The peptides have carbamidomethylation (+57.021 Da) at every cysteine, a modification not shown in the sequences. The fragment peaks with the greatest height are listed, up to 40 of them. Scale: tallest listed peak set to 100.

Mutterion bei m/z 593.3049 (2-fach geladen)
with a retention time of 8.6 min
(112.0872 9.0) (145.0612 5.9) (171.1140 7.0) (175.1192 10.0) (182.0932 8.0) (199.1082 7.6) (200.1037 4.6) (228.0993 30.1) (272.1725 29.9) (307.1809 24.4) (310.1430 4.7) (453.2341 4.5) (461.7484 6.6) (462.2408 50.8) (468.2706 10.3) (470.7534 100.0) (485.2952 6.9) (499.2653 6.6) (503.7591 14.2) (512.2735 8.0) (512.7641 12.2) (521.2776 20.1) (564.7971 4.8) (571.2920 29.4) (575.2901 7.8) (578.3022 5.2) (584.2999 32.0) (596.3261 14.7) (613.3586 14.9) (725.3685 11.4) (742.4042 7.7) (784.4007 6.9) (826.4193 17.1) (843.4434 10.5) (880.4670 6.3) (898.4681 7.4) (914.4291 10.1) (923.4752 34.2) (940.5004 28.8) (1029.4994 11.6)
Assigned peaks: 112.0872 [Imm-R-17], 145.0612 [b2], 171.1140 [int TP-28], 175.1192 [y1], 199.1082 [int TP], 228.0993 [b3-18], 272.1725 [y2], 307.1809 [y5^2+], 461.7484 [y8-18^2+], 462.2408 [y8-17^2+], 468.2706 [y4-17], 470.7534 [y8^2+], 485.2952 [y4], 512.2735 [y9-18^2+], 512.7641 [y9-17^2+], 521.2776 [y9^2+], 564.7971 [y10^2+], 584.2999 [p-18^2+], 596.3261 [y5-17], 613.3586 [y5], 725.3685 [y6-17], 742.4042 [y6], 826.4193 [y7-17], 843.4434 [y7], 914.4291 [b9], 923.4752 [y8-17], 940.5004 [y8]
Possible sequences:
1) GSTPTEQGRPR	0.99
Molecular formula: C47H80N18O18
Share of listed intensity explained: 82%
Bonds covered: 9 of 10
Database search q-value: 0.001
Protein: Triacylglycerol hydrolase DDHD2 (DDHD2, O94830)
Position in protein: 182-192
Protein's organism: Homo sapiens
Neutral mass: 1184.595 Da
Cleavage: one end was not made by the enzyme
Stretches of unproven order: G8-R9

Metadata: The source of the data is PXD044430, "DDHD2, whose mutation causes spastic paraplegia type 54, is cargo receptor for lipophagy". Sample source (organism): Homo sapiens. Sample conditions: strain: 293T; material: cell lysate; genotype: FLAG-DDHD2 overexpression; treatment: oleic acid; extract: anti-FLAG immunoprecipitation. Protease used: trypsin. The spectra come from Orbitrap Fusion Lumos, and fragmentation was by HCD.